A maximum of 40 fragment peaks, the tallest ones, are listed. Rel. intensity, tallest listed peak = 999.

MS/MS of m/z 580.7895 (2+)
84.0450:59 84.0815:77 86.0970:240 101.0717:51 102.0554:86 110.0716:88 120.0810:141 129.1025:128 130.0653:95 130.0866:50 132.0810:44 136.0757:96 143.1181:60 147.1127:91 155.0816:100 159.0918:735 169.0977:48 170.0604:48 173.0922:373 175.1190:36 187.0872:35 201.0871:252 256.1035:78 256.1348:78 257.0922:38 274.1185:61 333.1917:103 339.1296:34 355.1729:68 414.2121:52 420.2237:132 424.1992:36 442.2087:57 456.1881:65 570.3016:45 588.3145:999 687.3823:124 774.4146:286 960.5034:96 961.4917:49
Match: AEWSVPASWK (prob. 99%)
Modifications: none
Elemental formula: C55H77N13O15
Mass error: -1.5 ppm
Share of listed intensity explained: 71%
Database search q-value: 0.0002
Protein: Nitroreductase domain-containing protein (BJF96_g9253, A0A2J8DG38)
Location: 165-174
Precursor neutral mass: 1159.564 Da
Specificity: one end was not made by the enzyme
Marked peaks:
  147.1127 y1 +K
  333.1917 y2 +W
  420.2237 y3 +S
  588.3145 y5 +PA
  687.3823 y6 +V
  774.4146 y7 +S
  201.0871 b2 +AE
  129.1025 y1-H2O
  130.0866 y1-NH3
  570.3016 y5-H2O
  456.1881 b4-H2O
  173.0922 a2
  169.0977 PA internal
  274.1185 WS internal
  442.2087 PASW internal
  84.0450 immonium E-H2O
  84.0815 immonium K-NH3
  102.0554 immonium E
  159.0918 immonium W

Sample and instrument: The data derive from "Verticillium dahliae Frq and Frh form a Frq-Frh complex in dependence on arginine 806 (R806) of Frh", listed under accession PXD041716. The sample was taken from Verticillium dahliae JR2. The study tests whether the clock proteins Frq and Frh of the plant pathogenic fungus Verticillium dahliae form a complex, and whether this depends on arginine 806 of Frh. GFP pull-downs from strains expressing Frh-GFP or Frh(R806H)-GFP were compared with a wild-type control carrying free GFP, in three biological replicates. Sample details: strain: JR2; material: mycelium; medium: simulated xylem medium; time: 2 days; extract: GFP pull-down eluate. Protease: trypsin. Instrument: Q Exactive HF. Peaks come from MaxQuant's processed lists, in which most multiply charged fragments are given as 1+.